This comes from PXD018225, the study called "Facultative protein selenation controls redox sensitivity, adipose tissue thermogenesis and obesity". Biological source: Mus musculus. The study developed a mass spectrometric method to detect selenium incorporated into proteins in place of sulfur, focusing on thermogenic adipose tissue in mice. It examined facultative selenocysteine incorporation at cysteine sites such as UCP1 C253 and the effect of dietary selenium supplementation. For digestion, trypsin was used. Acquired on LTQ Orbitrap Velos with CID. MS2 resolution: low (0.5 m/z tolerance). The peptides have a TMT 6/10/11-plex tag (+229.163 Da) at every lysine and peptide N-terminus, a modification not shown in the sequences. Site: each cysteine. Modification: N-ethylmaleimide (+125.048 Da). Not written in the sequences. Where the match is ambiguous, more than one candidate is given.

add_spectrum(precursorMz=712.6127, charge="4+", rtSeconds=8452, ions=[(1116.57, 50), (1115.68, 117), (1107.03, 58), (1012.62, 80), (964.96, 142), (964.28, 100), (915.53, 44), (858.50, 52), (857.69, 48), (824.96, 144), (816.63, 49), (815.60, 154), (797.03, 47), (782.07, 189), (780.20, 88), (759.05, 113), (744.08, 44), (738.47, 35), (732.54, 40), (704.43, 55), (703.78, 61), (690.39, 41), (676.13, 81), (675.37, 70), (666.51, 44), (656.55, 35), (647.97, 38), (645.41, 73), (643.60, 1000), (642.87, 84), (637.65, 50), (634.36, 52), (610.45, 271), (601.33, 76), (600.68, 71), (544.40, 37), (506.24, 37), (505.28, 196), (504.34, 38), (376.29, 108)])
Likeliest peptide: MAEDQAETIANLIEECGGLEK
How sure: 90%
PTMs: only the fixed ones
Monoisotopic mass: 2846.4084 Da
Intensity explained: 29%
Protein match: Importin subunit alpha-3 (Kpna4, O35343)
Location: 441-461
Protein's organism: Mus musculus
Residues whose order the peaks leave open: M1-D4, Q5-A10, N11-L12, I13-C16
Fragment ions: 505.28 is y2, 815.60 is y12^2 or b13^2, 1115.68 is b18^2, 759.05 is b12^2, 376.29 is y1, 780.20 is y11^2, 676.13 is b4, 601.33 is y3-NH3, 645.41 is b10^2, 675.37 is y4, 666.51 is y9^2, 732.54 is y5, 506.24 is y2 13C